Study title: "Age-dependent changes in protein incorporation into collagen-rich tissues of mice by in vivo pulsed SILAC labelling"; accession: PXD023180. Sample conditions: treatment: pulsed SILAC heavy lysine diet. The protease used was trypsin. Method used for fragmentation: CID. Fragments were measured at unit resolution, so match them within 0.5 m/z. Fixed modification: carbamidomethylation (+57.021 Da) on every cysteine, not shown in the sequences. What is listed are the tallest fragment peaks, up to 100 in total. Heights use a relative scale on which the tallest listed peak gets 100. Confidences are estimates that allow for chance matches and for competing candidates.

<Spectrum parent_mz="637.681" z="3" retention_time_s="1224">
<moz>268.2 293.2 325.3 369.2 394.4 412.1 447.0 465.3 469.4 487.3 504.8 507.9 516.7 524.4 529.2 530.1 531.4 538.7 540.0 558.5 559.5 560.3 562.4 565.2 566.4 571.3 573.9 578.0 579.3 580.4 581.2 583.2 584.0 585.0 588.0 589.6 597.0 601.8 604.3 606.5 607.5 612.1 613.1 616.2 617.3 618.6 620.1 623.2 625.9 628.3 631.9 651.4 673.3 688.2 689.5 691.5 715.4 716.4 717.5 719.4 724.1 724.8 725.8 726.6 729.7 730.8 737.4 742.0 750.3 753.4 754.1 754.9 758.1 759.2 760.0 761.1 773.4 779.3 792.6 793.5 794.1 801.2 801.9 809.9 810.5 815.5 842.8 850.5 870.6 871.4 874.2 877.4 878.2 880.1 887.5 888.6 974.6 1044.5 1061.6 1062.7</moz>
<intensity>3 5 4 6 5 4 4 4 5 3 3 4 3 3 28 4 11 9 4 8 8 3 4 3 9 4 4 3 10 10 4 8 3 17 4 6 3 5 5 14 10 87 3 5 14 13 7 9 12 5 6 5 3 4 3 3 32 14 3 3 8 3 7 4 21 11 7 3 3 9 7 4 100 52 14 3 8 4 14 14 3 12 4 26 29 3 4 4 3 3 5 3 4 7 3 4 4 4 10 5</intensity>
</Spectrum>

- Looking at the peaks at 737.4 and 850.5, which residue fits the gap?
  Taking the difference yields 113.1, in agreement with leucine or isoleucine (L/I), residue mass 113.1.

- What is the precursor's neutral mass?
  1910.021 Da, which is the difference m/z − 1.00728 multiplied by 3.

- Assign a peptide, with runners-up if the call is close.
  TGK(+6.02)TATNGISSNGVNK(+6.02)SEK(+6.02) [confident, 99%]

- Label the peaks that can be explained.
  y16^2 809.9
y17^3 585.0
y5 617.3
y10^2 531.4
y10 1061.6
b6 566.4
y14^2 724.1
y7 773.4
b8 737.4
b3 293.2
y10 isotope 1062.7
b9 850.5
y9 974.6
b5 465.3
y8 887.5

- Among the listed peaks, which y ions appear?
  y5, y7, y8, y9, y10, y14, y16 and y17.

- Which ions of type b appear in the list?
  b3, b5, b6, b8 and b9.

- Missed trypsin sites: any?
  Missed cleavages: none.

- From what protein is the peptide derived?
  Very long chain fatty acid elongase 4 (Elovl4, Q9EQC4), residues 278 to 296.